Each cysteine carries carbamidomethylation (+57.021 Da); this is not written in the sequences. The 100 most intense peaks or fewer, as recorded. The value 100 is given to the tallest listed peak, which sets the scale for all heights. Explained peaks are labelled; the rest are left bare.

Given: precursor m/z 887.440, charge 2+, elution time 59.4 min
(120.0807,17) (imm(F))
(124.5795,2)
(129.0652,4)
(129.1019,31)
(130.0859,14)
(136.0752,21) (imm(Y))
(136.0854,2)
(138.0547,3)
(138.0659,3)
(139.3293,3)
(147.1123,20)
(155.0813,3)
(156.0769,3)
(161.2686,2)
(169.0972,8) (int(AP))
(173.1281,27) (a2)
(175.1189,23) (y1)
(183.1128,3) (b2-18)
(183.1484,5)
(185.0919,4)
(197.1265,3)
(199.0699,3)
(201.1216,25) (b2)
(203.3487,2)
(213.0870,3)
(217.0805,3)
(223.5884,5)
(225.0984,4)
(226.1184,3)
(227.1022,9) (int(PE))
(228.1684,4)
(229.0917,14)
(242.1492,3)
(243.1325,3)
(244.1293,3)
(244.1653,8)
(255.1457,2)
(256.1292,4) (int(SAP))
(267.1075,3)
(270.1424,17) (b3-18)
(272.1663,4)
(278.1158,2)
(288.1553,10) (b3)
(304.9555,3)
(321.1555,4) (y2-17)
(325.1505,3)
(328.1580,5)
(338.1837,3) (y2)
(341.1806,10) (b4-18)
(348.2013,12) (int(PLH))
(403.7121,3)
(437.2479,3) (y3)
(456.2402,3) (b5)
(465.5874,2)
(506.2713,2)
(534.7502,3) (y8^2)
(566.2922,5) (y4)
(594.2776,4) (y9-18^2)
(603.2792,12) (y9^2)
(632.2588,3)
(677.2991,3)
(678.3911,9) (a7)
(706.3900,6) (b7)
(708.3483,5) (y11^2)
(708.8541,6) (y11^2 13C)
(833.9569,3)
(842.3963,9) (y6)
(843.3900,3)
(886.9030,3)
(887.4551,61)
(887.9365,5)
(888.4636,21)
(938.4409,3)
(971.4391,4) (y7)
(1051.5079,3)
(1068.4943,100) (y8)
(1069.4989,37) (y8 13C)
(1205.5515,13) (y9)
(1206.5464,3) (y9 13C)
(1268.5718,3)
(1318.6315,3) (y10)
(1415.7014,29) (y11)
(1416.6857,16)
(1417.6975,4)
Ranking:
- SLSAPLHPEFEEVYR, very high
Modifications: none; Molecular formula: C81H120N20O25; Explained intensity: 58%; Bond coverage: 12 of 14; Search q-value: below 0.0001; Stretches of unproven order: S1-L2, F10-E11

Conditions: Derived from Mus musculus. Proteomic profiling of mouse male germ cells isolated at nine sub-stages of spermatogenesis, from spermatogonia through meiosis to round spermatids. Each sample's peptides were split into five high-pH fractions and each fraction was analysed three times. The sample: material: male germ cells; fraction: fraction 1. Digested with trypsin. Peptides were fragmented with HCD and the spectra were recorded on Q Exactive HF.